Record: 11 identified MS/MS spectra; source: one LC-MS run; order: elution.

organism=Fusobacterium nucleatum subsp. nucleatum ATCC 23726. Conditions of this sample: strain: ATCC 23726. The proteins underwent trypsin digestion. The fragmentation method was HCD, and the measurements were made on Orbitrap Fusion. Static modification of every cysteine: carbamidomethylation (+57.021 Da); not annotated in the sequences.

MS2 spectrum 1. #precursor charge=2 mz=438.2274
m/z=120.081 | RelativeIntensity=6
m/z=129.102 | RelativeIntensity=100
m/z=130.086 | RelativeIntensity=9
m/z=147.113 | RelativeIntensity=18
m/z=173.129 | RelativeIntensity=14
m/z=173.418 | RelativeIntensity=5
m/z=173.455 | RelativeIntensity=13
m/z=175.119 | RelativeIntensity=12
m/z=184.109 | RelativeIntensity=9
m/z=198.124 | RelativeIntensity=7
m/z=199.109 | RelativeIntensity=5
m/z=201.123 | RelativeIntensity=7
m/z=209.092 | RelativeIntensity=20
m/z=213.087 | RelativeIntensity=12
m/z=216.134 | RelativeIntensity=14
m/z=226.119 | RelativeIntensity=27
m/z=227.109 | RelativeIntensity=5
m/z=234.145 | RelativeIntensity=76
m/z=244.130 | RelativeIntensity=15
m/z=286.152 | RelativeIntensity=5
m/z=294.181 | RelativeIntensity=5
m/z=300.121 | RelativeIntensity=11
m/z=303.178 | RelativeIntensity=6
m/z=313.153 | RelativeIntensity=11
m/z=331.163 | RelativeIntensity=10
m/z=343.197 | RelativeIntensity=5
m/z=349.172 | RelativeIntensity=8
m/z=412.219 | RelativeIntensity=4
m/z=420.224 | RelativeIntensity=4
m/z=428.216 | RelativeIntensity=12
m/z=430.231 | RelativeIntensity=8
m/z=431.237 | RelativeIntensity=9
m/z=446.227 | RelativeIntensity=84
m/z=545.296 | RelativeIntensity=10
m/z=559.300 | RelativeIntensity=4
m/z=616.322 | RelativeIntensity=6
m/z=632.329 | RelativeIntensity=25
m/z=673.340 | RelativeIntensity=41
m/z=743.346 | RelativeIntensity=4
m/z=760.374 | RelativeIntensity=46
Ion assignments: 129.102 y1-H2O | 130.086 y1-NH3 | 147.113 y1 | 213.087 internal-PD | 216.134 a2 | 226.119 b2-H2O | 234.145 y2 | 244.130 b2 | 300.121 internal-PDS | 313.153 b3-H2O | 331.163 b3 | 349.172 y3 | 412.219 b4-H2O | 428.216 y4-H2O | 430.231 b4 | 446.227 y4 | 545.296 y5 | 632.329 y6
Peptide matches:
1. DKSVPDSK, 0.99
Modifications: none
Precursor error: +0.7 ppm
Protein match: Protein RecA (recA, Q8RFY0)
Protein positions: 6-13
Measured neutral mass: 874.440 Da

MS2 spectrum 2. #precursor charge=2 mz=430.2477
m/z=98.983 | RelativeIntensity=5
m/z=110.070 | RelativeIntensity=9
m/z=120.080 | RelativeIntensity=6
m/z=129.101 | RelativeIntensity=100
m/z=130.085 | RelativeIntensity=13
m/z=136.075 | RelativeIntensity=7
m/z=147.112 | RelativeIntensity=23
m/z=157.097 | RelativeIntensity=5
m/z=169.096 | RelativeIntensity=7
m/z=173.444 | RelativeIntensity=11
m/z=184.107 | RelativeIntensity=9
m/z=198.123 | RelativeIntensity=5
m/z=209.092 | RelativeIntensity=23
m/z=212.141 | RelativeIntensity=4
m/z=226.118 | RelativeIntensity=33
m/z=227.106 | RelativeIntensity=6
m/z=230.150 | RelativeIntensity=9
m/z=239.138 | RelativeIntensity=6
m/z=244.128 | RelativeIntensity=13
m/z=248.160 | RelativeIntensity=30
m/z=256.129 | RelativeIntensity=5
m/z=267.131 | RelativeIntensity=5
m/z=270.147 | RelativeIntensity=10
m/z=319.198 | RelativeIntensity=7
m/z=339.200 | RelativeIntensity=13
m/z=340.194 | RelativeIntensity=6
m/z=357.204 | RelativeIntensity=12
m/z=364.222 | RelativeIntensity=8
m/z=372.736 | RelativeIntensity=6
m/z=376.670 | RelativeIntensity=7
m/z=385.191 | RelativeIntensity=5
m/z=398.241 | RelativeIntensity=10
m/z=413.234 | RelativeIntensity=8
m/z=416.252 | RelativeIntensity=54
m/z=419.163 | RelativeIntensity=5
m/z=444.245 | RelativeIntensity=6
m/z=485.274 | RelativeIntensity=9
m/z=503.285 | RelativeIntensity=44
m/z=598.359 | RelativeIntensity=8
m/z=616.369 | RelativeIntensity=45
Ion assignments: 129.101 y1-H2O | 130.085 y1-NH3 | 147.112 y1 | 169.096 internal-PA | 226.118 b2-H2O | 227.106 b2-NH3 | 230.150 y2-H2O | 244.128 b2 | 248.160 y2 | 256.129 internal-SPA | 270.147 internal-PAT | 319.198 y3 | 339.200 b3-H2O | 364.222 y7-NH3^2 | 372.736 y7^2 | 398.241 y4-H2O | 416.252 y4 | 444.245 b4 | 485.274 y5-H2O | 503.285 y5 | 598.359 y6-H2O | 616.369 y6
Peptide matches:
1. DKLSPATK, 0.99
Modifications: none
Precursor error: -0.3 ppm
Protein match: Histidine ammonia-lyase 1 (hutH1, Q8RFC2)
Protein positions: 461-468
Measured neutral mass: 858.481 Da

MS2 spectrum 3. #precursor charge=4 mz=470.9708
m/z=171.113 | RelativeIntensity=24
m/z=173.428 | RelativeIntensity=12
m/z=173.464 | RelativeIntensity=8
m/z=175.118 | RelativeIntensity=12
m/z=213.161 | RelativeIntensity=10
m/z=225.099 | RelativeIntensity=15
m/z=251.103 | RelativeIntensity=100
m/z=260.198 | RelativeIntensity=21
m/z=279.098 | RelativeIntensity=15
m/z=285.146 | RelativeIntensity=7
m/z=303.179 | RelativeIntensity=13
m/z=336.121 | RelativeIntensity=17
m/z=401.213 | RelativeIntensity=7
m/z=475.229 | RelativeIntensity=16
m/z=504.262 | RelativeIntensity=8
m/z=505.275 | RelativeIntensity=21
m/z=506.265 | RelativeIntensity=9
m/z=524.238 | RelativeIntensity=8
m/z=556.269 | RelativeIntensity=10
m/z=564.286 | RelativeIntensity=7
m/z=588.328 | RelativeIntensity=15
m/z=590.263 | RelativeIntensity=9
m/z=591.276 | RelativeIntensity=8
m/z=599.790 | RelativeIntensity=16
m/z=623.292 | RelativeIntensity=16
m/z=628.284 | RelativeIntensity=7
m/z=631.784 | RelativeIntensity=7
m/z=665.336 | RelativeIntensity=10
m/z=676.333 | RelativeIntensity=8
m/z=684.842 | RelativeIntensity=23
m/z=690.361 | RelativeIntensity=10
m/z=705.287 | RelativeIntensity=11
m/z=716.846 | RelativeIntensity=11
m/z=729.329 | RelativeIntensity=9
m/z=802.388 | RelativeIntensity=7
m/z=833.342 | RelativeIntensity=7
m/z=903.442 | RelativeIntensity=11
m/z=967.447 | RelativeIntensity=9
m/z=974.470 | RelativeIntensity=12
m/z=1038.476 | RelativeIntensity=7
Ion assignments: 171.113 b2 | 564.286 y5-CH4SO | 599.790 y11-CH4SO^2 | 628.284 y5 | 631.784 y11^2 | 665.336 y6-CH4SO | 684.842 y13-CH4SO^2 | 716.846 y13^2 | 729.329 y6 | 802.388 y7-CH4SO | 903.442 y8-CH4SO | 967.447 y8 | 1038.476 y9
Peptide matches:
1. AVDYGLSHATHTYNGM[+15.9949]K, 0.90
Modifications: oxidation on M16
Precursor error: +1.0 ppm
Protein match: N-acetylglucosamine-6-phosphate deacetylase (nagA, D5RCG4)
Protein positions: 210-226
Measured neutral mass: 1879.854 Da

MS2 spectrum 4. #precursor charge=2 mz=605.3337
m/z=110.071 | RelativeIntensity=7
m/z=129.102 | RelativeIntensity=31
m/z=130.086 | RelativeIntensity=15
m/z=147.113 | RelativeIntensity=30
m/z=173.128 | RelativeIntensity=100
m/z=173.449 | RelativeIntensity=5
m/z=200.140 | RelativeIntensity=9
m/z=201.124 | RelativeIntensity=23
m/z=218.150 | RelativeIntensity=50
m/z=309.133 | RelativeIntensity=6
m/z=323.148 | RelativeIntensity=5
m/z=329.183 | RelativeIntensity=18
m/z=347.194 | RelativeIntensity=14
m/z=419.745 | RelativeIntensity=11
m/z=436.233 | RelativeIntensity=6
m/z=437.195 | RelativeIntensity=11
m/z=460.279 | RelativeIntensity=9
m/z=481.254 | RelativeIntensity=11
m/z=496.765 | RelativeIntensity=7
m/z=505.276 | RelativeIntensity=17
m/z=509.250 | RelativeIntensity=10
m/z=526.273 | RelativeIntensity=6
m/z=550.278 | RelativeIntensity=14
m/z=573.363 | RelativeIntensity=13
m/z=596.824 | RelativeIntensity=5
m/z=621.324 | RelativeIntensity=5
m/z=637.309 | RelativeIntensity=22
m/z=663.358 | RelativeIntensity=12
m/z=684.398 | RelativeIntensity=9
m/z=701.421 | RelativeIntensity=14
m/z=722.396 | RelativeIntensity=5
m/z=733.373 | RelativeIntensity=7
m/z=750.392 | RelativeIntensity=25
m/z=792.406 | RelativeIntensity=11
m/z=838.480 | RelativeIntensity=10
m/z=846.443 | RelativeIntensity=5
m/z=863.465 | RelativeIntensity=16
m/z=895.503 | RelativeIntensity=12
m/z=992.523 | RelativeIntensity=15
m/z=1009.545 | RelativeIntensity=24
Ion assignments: 110.071 imm(H) | 129.102 y1-H2O | 130.086 y1-NH3 | 147.113 y1 | 173.128 a2 | 200.140 y2-H2O | 201.124 b2 | 218.150 y2 | 309.133 internal-NGH | 323.148 internal-GHQ | 329.183 y3-H2O | 347.194 y3 | 419.745 y7^2 | 436.233 internal-GHQL | 460.279 y4 | 481.254 a5 | 496.765 b9^2 | 505.276 y9^2 | 509.250 b5 | 573.363 y5 | 596.824 parent-NH3^2 | 637.309 b6 | 684.398 y6-NH3 | 701.421 y6 | 722.396 a7 | 733.373 b7-NH3 | 750.392 b7 | 838.480 y7 | 846.443 b8-NH3 | 895.503 y8 | 992.523 b9 | 1009.545 y9
Peptide matches:
1. SINGHQLIEAK, 0.99
Modifications: none
Precursor error: +1.2 ppm
Protein match: Metallo-beta-lactamase domain protein (HMPREF0397_1186, D5RDA1)
Protein positions: 118-128
Measured neutral mass: 1208.653 Da

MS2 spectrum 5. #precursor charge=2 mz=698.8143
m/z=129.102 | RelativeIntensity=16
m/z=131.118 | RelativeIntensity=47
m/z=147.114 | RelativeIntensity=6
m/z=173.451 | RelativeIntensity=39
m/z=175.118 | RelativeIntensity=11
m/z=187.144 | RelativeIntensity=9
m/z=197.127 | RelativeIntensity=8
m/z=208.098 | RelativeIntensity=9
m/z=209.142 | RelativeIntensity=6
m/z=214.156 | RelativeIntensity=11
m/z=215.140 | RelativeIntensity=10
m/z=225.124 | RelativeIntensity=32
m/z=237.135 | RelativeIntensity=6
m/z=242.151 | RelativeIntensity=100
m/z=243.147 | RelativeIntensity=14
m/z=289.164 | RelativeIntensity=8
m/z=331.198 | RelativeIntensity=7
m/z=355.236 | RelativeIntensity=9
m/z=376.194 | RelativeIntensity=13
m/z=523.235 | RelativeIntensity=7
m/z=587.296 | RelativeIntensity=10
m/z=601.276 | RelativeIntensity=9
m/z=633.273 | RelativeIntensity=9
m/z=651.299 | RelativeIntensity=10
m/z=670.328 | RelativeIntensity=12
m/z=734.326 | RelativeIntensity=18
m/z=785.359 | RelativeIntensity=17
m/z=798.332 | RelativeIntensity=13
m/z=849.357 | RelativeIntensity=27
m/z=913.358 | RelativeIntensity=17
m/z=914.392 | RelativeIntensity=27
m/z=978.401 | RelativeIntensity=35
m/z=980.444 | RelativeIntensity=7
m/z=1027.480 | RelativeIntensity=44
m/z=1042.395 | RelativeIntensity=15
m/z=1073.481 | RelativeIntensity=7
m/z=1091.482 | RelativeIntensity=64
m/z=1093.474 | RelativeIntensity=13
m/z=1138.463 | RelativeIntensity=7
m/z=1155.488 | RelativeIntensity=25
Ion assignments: 175.118 y1 | 214.156 a2 | 225.124 b2-NH3 | 242.151 b2 | 289.164 y2 | 355.236 b3 | 376.194 y3 | 523.235 y4 | 587.296 y5-CH4SO | 633.273 y5-H2O | 651.299 y5 | 734.326 y6-CH4SO | 798.332 y6 | 849.357 y7-CH4SO | 913.358 y7 | 978.401 y8-CH4SO | 1042.395 y8 | 1091.482 y9-CH4SO | 1138.463 y9-NH3 | 1155.488 y9
Peptide matches:
1. LQLEDM[+15.9949]QM[+15.9949]SNR, 0.99
Modifications: oxidation on M6 and oxidation on M8
Precursor error: +1.3 ppm
Protein match: ABC transporter, ATP-binding protein (HMPREF0397_0640, D5RBQ5)
Protein positions: 293-303
Measured neutral mass: 1395.614 Da

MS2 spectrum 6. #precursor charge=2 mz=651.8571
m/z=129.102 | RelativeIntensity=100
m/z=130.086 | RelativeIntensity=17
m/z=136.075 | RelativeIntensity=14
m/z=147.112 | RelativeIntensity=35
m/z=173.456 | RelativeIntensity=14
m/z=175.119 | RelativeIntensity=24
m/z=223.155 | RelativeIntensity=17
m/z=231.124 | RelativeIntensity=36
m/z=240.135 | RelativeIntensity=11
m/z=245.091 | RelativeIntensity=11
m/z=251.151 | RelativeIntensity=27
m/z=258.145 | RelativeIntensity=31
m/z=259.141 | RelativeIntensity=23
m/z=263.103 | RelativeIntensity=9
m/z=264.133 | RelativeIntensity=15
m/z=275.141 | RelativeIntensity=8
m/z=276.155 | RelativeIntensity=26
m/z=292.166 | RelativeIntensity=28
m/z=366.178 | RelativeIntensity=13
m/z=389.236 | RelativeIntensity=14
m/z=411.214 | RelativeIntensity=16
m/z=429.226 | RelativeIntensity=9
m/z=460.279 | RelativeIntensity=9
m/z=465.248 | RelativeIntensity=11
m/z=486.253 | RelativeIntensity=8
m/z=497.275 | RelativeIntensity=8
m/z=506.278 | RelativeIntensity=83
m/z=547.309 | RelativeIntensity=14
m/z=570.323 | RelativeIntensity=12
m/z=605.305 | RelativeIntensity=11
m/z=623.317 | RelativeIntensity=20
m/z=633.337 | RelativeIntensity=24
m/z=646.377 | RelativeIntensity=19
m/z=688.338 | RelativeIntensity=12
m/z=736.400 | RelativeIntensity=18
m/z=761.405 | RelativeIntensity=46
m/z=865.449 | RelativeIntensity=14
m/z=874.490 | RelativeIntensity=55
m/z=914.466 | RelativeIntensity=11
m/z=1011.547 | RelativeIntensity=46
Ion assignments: 129.102 y1-H2O | 130.086 y1-NH3 | 136.075 imm(Y) | 147.112 y1 | 223.155 internal-HL-CO | 251.151 internal-HL | 258.145 y2-H2O | 275.141 b2-NH3 | 276.155 y2 | 292.166 b2 | 366.178 internal-HLD | 389.236 y3 | 411.214 b3-H2O | 429.226 b3 | 460.279 y4 | 465.248 internal-HLDV | 497.275 y9-H2O^2 | 506.278 y9^2 | 547.309 y5 | 570.323 y10^2 | 646.377 y6 | 761.405 y7 | 874.490 y8 | 914.466 b8 | 1011.547 y9
Peptide matches:
1. YKHLDVSALEK, 0.99
Modifications: none
Precursor error: +1.3 ppm
Protein match: 8-amino-7-oxononanoate synthase (bioF, D5RDM5)
Protein positions: 139-149
Measured neutral mass: 1301.700 Da

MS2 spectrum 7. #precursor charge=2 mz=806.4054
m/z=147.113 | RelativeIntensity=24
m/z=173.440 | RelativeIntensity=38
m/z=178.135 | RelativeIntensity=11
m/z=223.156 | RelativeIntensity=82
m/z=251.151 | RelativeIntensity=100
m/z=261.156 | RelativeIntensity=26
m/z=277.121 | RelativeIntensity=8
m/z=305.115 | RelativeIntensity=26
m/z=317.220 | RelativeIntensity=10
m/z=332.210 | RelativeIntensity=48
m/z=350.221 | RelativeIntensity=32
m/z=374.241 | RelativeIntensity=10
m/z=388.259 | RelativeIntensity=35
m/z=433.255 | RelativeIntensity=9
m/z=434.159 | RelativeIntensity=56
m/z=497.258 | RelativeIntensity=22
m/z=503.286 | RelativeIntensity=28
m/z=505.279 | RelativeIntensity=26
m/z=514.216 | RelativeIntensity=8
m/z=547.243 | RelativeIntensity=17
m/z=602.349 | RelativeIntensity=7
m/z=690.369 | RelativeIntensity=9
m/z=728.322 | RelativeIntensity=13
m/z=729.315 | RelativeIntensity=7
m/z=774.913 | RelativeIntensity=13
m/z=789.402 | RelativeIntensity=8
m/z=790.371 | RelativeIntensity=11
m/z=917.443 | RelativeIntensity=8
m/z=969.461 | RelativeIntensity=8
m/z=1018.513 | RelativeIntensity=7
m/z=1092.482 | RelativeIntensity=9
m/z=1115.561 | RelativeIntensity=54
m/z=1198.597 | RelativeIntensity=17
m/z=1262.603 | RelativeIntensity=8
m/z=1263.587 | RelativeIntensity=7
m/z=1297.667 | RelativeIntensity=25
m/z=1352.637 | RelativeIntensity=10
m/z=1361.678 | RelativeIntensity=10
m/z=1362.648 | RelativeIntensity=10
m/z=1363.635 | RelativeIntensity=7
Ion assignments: 147.113 y1 | 223.156 a2 | 251.151 b2 | 317.220 y3 | 332.210 b3-H2O | 350.221 b3 | 388.259 y4 | 433.255 b4-CH4SO | 497.258 b4 | 503.286 y5 | 514.216 internal-PTGEE | 602.349 y6 | 1018.513 y10 | 1115.561 y11 | 1198.597 y12-CH4SO | 1262.603 y12 | 1297.667 y13-CH4SO | 1352.637 b13 | 1361.678 y13
Peptide matches:
1. HLVM[+15.9949]PTGEEVDAGIK, 0.99
Modifications: oxidation on M4
Precursor error: -0.7 ppm
Protein match: Efflux ABC transporter, permease protein (HMPREF0397_0849, D5RCB4)
Protein positions: 129-143
Measured neutral mass: 1610.796 Da

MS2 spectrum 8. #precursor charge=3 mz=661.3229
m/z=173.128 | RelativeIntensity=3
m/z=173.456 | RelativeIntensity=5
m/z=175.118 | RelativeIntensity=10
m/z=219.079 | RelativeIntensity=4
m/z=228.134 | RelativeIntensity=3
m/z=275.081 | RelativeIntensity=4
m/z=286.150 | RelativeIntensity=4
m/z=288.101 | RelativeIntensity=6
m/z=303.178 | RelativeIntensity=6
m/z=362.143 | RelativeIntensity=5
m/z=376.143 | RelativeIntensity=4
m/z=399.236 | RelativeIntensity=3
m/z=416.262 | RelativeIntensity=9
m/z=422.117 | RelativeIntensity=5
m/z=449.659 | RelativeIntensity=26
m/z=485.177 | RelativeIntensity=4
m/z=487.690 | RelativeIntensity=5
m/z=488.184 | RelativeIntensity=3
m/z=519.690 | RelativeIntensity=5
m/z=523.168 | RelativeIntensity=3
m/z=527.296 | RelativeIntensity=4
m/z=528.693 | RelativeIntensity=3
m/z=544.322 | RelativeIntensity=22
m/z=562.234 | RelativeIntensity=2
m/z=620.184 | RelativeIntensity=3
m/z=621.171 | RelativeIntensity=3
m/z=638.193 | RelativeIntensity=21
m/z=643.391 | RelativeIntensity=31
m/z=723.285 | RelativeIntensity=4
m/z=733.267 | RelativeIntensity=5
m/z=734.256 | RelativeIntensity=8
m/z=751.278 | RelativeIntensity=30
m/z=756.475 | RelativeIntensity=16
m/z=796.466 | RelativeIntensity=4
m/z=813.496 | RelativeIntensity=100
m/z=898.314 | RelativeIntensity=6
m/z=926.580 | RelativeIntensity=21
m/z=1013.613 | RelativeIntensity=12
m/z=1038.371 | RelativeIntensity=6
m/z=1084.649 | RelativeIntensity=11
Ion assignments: 175.118 y1 | 219.079 internal-M[+15.9949]A | 228.134 internal-VQ | 275.081 b2 | 286.150 y2-NH3 | 303.178 y2 | 399.236 y3-NH3 | 416.262 y3 | 422.117 b3 | 523.168 b4 | 527.296 y4-NH3 | 544.322 y4 | 620.184 b5-H2O | 621.171 b5-NH3 | 638.193 b5 | 643.391 y5 | 723.285 a6 | 733.267 b6-H2O | 734.256 b6-NH3 | 751.278 b6 | 756.475 y6 | 796.466 y7-NH3 | 813.496 y7 | 898.314 b7 | 926.580 y8 | 1013.613 y9 | 1038.371 b9-H2O | 1084.649 y10
Peptide matches:
1. CNM[+15.9949]TDIM[+15.9949]ASIGLVQLQR, 0.99
Modifications: oxidation on M3 and oxidation on M7
Precursor error: +1.9 ppm
Protein match: DegT/DnrJ/EryC1/StrS aminotransferase family protein (HMPREF0397_1958, D5RFH3)
Protein positions: 265-281
Measured neutral mass: 1980.947 Da

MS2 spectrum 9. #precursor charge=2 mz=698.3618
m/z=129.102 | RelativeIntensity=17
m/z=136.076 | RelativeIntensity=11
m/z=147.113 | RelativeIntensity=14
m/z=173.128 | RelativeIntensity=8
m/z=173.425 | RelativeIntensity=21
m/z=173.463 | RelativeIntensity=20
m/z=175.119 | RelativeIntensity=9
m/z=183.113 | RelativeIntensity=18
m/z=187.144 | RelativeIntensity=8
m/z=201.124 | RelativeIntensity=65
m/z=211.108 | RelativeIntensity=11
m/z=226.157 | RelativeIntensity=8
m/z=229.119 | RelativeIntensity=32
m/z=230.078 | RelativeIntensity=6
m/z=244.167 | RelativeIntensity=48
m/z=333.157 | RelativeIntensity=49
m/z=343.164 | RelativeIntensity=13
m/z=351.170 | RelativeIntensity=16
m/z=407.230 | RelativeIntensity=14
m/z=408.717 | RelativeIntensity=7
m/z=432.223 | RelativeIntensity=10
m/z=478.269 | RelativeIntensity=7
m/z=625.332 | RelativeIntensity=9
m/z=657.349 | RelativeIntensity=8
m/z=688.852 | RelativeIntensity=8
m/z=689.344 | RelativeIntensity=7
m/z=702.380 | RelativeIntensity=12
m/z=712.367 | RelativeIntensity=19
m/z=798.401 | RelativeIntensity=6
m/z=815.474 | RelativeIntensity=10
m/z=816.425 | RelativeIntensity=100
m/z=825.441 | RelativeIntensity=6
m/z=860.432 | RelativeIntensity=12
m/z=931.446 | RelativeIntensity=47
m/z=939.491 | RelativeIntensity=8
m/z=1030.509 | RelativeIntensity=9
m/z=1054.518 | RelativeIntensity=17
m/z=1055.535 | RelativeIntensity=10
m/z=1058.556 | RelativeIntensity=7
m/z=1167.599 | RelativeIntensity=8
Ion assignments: 129.102 y1-H2O | 136.076 imm(Y) | 147.113 y1 | 201.124 a2 | 211.108 b2-H2O | 229.119 b2 | 244.167 y2 | 343.164 internal-IDN | 407.230 y3 | 478.269 y4 | 625.332 y5 | 689.344 parent-H2O^2 | 712.367 y6 | 825.441 y7 | 939.491 y8 | 1054.518 y9 | 1167.599 y10
Peptide matches:
1. EVIDNLSFAYPK, 0.99
Modifications: none
Precursor error: +0.6 ppm
Protein match: histidine kinase (HMPREF0397_0440, D5RB55)
Protein positions: 303-314
Measured neutral mass: 1394.709 Da

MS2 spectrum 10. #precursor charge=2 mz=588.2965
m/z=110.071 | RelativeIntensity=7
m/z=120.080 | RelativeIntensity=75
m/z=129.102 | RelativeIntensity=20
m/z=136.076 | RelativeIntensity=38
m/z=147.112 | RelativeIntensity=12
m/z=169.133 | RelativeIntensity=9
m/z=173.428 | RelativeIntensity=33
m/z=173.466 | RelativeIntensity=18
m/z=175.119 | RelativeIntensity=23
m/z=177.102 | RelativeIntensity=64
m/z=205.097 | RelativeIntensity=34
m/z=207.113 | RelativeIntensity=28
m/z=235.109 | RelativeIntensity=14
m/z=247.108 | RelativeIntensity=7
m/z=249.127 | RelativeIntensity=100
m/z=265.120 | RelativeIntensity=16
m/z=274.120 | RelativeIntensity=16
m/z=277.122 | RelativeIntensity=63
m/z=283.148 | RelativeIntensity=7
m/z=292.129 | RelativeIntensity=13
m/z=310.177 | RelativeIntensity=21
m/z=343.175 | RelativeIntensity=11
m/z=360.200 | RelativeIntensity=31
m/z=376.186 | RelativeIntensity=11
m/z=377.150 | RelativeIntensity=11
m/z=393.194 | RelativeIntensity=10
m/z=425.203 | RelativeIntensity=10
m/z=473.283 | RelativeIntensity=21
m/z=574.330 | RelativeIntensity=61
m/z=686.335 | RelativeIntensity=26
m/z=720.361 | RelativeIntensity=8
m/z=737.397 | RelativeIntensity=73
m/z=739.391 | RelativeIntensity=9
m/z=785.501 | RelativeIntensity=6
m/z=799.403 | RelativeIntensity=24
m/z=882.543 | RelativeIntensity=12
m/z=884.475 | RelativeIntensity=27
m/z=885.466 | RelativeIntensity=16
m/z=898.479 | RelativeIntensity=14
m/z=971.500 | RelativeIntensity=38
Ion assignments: 120.080 imm(F) | 136.076 imm(Y) | 175.119 y1 | 177.102 a2 | 205.097 b2 | 207.113 internal-FS-CO | 235.109 internal-FS | 247.108 internal-YT-H2O | 265.120 internal-YT | 274.120 b3-H2O | 292.129 b3 | 343.175 y3-NH3 | 360.200 y3 | 473.283 y4 | 574.330 y5 | 720.361 y6-NH3 | 737.397 y6 | 884.475 y7 | 971.500 y8
Peptide matches:
1. GFSFYTIGQR, 0.99
Modifications: none
Precursor error: +1.1 ppm
Protein match: tRNA-specific 2-thiouridylase MnmA 1 (mnmA1, Q8R5X3)
Protein positions: 239-248
Measured neutral mass: 1174.578 Da

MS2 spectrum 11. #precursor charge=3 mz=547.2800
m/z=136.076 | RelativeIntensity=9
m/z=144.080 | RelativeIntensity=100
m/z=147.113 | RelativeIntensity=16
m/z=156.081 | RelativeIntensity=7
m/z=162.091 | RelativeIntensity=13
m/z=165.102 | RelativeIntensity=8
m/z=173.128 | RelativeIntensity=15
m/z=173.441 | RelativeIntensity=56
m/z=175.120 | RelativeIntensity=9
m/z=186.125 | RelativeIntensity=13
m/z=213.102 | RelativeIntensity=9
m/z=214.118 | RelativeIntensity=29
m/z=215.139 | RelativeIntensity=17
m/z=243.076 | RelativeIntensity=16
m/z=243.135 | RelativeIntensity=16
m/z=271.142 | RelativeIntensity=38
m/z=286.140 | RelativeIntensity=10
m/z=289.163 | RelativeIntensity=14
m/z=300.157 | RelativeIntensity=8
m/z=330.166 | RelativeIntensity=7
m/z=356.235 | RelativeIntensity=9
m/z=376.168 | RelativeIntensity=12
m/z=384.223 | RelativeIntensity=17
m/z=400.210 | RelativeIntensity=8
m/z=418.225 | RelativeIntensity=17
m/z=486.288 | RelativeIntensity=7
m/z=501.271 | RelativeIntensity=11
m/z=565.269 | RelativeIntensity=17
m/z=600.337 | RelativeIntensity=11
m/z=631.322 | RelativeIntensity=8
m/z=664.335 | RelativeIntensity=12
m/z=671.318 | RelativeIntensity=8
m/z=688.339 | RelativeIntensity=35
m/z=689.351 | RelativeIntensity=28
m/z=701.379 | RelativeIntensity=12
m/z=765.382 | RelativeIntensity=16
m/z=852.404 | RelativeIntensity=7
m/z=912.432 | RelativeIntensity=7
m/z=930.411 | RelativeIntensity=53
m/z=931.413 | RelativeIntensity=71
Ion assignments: 147.113 y1 | 215.139 a2 | 243.135 b2 | 300.157 b3 | 418.225 y4 | 501.271 y5-CH4SO | 565.269 y5 | 600.337 y6-CH4SO | 664.335 y6 | 701.379 y7-CH4SO | 765.382 y7 | 912.432 y8
Peptide matches:
1. IEGVLSEFTVM[+15.9949]DGVK, 0.99
Modifications: oxidation on M11
Precursor error: +0.4 ppm
Protein match: DNA-directed RNA polymerase subunit alpha (rpoA, Q8RE44)
Protein positions: 60-74
Measured neutral mass: 1638.818 Da